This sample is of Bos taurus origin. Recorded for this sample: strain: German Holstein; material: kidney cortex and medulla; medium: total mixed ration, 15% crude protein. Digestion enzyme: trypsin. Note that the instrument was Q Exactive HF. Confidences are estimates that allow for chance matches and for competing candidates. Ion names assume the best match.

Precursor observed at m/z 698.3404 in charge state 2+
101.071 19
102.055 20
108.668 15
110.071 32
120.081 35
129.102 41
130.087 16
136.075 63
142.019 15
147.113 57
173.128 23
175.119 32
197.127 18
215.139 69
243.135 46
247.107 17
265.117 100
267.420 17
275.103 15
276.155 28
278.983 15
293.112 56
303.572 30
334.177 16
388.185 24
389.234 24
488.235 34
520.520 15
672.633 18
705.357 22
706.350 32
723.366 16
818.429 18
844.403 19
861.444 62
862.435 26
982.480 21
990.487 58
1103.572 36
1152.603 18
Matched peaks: 147.113 = y1 +K, 276.155 = y2 +E, 389.234 = y3 +L, 861.444 = y7, 990.487 = y8 +E, 1103.572 = y9 +L, 293.112 = b2 +EY, 129.102 = y1-H2O, 130.087 = y1-NH3, 275.103 = b2-H2O, 388.185 = b3-H2O, 102.055 = a1, 265.117 = a2, 197.127 = TL-H2O internal, 215.139 = TL internal, 243.135 = LE internal, 136.075 = immonium Y
Call: EYLEANWTLEK (0.99)
Formula: C64H94N14O21
Calculated mass: 1394.6718 Da
Precursor error: -4.0 ppm